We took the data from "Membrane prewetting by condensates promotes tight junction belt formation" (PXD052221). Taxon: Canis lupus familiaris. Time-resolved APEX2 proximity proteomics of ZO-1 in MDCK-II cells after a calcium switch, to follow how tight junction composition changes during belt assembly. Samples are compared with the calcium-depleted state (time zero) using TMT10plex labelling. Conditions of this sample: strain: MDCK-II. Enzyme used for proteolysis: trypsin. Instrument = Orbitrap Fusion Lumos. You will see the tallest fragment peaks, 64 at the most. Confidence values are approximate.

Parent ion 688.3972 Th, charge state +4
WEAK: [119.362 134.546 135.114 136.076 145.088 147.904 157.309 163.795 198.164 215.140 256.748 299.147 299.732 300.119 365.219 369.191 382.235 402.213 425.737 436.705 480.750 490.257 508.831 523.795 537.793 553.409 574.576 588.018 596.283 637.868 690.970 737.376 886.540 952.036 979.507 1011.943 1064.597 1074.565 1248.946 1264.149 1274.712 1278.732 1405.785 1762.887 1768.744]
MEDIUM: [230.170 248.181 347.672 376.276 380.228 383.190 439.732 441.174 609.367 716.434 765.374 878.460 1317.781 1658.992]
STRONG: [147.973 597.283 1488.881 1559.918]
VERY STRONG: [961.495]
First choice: (tmt)-HDDPALTLVAGLTSNK(tmt)PADK(tmt), probability 99%
PTMs: a TMT 6/10/11-plex tag on the N-terminus, a TMT 6/10/11-plex tag on K16 and a TMT 6/10/11-plex tag on K20
Calculated monoisotopic mass: 2749.5583 Da
Share of listed intensity explained: 60%
Cleavages seen: 12 of 19
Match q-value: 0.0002
Neutral mass: 2749.560 Da
Order not shown by the fragments: H1-D3, L12-T13, S14-N15, K16-D19
Assignments: 215.140 int(LT) | 230.170 tag ion | 299.147 b3^2+ | 347.672 b4^2+ | 376.276 y1 | 383.190 b5^2+ | 439.732 b6^2+ | 490.257 b7^2+ | 508.831 y5^2+ | 537.793 b8-H2O^2+ | 597.283 b3 | 609.367 y7^2+ | 716.434 y9^2+ | 737.376 a5 | 765.374 b5 | 878.460 b6 | 886.540 y13^2+ | 961.495 b7-H2O | 979.507 b7 | 1488.881 y10 | 1559.918 y11 | 1658.992 y12